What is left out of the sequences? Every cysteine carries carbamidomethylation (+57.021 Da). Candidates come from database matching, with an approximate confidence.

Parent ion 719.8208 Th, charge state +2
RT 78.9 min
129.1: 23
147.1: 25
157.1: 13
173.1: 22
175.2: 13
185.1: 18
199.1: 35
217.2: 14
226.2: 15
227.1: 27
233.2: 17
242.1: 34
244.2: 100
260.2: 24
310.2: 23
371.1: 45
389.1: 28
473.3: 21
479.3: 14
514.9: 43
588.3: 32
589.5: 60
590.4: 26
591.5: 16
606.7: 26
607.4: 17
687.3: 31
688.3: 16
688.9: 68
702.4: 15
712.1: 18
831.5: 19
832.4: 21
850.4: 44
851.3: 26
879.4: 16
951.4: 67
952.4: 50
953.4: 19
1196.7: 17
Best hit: DGSEVTYVDYYK
Posterior probability: 0.99
Share of listed intensity explained: 44%; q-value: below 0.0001; Protein: Piwi-like protein 4 (Piwil4, Q8CGT6); Protein positions: 325-336; Observed mass: 1437.627 Da; Order not fixed by the main ion series: D1-G2
Peak annotations: y7 = 951.4; y7 13C = 952.4; b4-H2O = 371.1; y6 = 850.4; b3-H2O = 242.1; y4 = 588.3; y5 = 687.3; b4 = 389.1; y1 = 147.1; b3 = 260.2; y1-H2O = 129.1; y2 = 310.2; b2 = 173.1; y6-H2O = 832.4; y3 = 473.3; y5 13C = 688.3

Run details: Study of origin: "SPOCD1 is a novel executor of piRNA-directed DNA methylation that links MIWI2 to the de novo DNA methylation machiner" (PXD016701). Sample species: Mus musculus. The proteins underwent trypsin digestion. MS/MS on Orbitrap Fusion Lumos, fragmentation by HCD. Low-resolution MS/MS; allow 0.5 m/z on fragment masses.